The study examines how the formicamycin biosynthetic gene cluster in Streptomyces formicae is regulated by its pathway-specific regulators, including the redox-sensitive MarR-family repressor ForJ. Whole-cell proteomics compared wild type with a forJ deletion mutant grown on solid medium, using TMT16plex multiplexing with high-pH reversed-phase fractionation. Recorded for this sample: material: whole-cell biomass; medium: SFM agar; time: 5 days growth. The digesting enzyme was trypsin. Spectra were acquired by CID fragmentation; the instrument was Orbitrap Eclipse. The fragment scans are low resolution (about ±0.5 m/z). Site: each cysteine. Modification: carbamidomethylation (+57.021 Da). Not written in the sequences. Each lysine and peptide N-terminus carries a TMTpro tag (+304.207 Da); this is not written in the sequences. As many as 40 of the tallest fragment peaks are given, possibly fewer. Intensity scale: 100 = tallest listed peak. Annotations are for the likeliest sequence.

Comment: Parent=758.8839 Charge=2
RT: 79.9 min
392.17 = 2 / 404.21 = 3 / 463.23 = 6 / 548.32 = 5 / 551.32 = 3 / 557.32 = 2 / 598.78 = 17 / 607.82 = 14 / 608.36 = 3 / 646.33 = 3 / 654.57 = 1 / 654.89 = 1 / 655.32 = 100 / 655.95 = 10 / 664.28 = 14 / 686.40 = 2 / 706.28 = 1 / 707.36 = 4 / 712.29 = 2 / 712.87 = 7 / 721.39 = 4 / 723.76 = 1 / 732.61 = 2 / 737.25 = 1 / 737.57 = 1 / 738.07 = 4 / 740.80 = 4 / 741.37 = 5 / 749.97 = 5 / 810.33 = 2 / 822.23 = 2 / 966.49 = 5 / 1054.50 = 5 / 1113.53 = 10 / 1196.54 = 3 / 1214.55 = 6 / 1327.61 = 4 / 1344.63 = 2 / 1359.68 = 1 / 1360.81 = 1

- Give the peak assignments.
  y4 at 404.21, y5 at 551.32, y10 at 1054.50, b1 at 392.17, b2 at 463.23, b4 at 707.36, b7 at 966.49, b8 at 1113.53, b9 at 1214.55, b10 at 1327.61, b9-H2O at 1196.54, p-H2O 2+ at 749.97

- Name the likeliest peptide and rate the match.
  SAPFDGSFTING (almost certain, 99%)

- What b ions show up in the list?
  b1, b2, b4, b7, b8, b9 and b10.